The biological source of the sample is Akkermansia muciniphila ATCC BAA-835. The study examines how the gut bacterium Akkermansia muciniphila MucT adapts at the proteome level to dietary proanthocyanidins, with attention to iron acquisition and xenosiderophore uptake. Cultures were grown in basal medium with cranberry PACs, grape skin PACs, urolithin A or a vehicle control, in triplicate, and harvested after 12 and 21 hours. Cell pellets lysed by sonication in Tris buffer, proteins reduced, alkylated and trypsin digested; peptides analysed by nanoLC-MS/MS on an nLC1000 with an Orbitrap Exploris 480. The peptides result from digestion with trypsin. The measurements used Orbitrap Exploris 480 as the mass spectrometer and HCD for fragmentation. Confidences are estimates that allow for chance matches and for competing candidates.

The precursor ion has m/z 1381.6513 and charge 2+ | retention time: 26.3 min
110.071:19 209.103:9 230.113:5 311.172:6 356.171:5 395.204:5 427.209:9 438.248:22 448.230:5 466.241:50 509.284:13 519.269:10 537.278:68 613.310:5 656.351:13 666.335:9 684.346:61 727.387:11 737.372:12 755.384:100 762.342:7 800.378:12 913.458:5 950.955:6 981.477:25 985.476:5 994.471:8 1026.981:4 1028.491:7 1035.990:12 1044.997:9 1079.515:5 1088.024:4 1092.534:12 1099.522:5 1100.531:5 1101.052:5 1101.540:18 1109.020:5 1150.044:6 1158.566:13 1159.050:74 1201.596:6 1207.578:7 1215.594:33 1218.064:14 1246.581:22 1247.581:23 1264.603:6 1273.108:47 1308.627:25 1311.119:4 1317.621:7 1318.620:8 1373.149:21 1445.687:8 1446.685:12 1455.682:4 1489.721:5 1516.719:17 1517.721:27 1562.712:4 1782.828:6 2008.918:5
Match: AASVHAFAPEPETHAPASQSTLDIDAE
Estimated probability: 0.90
Could also be: none
Monoisotopic mass: 2761.2831 Da; Precursor error: +1.8 ppm; Neutral mass: 2761.288 Da
Fragment matches: 110.07 = imm H, 209.10 = int. HA, 230.11 = b3, 311.17 = b4-18, 356.17 = int. HAF, 395.20 = int. ASVH, 427.21 = int. HAFA, 438.25 = a5, 448.23 = b5-18, 466.24 = b5, 509.28 = a6, 519.27 = b6-18, 537.28 = b6, 656.35 = a7, 666.34 = b7-18, 684.35 = b7, 727.39 = a8, 737.37 = b8-18, 755.38 = b8, 981.48 = b10, 1035.99 = b21-17^2, 1092.53 = b22-17^2, 1150.04 = b23-17^2, 1207.58 = b12, 1246.58 = y12, 1247.58 = y12 13C, 1308.63 = b13, 1317.62 = y13, 1318.62 = y13 13C, 1373.15 = p-17^2, 1445.69 = b14, 1446.69 = b14 13C, 1516.72 = b15, 1517.72 = b15 13C